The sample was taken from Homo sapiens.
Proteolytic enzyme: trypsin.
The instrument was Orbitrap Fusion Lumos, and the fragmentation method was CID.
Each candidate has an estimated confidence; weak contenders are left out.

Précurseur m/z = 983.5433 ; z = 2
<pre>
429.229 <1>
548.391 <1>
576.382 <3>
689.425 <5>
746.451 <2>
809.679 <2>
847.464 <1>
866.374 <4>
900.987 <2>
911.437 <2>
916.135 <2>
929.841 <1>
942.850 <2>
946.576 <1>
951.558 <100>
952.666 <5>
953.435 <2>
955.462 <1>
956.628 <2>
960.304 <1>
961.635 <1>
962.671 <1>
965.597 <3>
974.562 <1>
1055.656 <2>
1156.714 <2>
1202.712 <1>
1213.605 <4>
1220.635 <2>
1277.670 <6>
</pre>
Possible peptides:
* [TMT6plex]-AQFIGPLVFGGM[Oxidation]NLTR, 0.90
Modifications: a TMT 6/10/11-plex tag on the N-terminus and oxidation on M12; Chemical formula: C87[13C]4H145N22[15N]O23S; Calculated mass: 1965.0709 Da; Backbone bonds with an ion: 4 of 15; Source protein: Phosducin-like protein 3 (PDCL3, Q9H2J4); Organism: Homo sapiens; Measured neutral mass: 1965.072 Da
Identified fragments: 689.425 is b4, 746.451 is b5, 911.437 is y8, 951.558 is parent-CH4SO^2, 974.562 is parent-H2O^2, 1055.656 is b8, 1202.712 is b9, 1220.635 is y11, 1277.670 is y12